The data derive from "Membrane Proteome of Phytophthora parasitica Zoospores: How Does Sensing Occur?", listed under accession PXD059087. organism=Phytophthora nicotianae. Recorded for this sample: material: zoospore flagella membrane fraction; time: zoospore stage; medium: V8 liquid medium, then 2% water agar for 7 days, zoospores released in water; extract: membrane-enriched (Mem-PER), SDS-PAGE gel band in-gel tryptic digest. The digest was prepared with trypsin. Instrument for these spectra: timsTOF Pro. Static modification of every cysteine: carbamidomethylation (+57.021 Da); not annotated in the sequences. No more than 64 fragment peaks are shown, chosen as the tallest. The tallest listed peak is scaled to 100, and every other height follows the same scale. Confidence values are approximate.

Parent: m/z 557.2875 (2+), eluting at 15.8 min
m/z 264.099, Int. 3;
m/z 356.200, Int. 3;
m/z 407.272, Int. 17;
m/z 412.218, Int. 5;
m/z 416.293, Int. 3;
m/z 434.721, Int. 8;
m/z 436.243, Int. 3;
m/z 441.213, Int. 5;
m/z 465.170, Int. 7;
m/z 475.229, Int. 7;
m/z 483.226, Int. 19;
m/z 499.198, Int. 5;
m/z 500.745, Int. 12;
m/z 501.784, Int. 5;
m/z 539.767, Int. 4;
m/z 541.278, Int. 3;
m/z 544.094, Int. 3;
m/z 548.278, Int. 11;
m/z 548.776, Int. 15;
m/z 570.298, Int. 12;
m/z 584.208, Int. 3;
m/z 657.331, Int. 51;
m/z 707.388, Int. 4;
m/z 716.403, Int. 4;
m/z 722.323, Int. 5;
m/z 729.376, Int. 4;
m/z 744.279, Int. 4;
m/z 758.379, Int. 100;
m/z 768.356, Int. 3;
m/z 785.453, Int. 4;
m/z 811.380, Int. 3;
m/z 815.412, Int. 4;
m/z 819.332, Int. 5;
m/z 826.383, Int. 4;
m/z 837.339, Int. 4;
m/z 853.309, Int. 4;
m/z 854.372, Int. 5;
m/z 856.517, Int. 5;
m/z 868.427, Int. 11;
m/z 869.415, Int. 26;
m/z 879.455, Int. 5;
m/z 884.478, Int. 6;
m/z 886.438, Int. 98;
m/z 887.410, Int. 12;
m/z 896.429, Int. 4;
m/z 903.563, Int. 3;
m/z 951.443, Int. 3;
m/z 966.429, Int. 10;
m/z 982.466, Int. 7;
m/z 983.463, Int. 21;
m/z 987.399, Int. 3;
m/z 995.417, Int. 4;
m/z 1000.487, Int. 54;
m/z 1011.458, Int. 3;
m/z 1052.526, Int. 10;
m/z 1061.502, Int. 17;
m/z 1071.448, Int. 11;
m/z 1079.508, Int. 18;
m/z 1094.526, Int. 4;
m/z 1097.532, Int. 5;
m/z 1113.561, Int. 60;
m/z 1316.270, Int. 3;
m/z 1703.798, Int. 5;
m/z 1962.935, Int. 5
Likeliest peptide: LNQTSM(+31.99)FIK, good, 90%
Chemical formula: C48H80N12O16S
Theoretical neutral mass: 1112.5536 Da
Precursor error: +6.1 ppm
Bond coverage: 7 of 8
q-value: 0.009
Stretches of unproven order: I8-K9
Matched peaks: {"y3+": 407.272, "y7-H2O++": 434.721, "y8++": 500.745, "parent-H2O++": 548.278, "parent-NH3++": 548.776, "y4+": 570.298, "y5+": 657.331, "y6+": 758.379, "a7+": 826.383, "b7+": 854.372, "y7-H2O+": 868.427, "y7-NH3+": 869.415, "y7+": 886.438, "y8-H2O+": 982.466, "y8-NH3+": 983.463, "y8+": 1000.487, "parent+": 1113.561}